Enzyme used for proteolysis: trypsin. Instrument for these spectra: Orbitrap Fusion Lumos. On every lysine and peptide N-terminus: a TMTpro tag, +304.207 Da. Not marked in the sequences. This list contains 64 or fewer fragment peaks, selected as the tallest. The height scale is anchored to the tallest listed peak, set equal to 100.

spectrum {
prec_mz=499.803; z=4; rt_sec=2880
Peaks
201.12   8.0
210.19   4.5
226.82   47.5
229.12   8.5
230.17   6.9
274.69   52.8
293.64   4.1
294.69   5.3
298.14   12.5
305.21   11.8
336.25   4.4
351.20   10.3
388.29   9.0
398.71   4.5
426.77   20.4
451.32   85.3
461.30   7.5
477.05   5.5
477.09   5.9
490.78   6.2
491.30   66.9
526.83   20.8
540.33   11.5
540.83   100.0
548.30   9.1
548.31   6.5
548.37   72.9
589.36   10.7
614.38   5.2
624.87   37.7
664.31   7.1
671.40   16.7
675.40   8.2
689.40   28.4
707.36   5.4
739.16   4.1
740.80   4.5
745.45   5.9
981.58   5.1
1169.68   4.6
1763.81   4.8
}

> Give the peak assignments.
451.32 y1+
548.37 y2+
274.69 y2++
426.77 b2++
981.58 b3+
491.30 b3++
540.83 b4++
589.36 b5++
624.87 b6++
689.40 b7++
201.12 internal EV-CO
229.12 internal EV
298.14 internal PAE
305.21 cleaved tag

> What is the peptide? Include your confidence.
KDEVPAEAPK [0.99]

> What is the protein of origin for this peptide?
Translation initiation factor IF-2 (infB, Q6MMS6), residues 100 to 109.

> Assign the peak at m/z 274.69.
The identity of the m/z 274.69 peak is y2++: the last 2 residues (PK), charge 2+.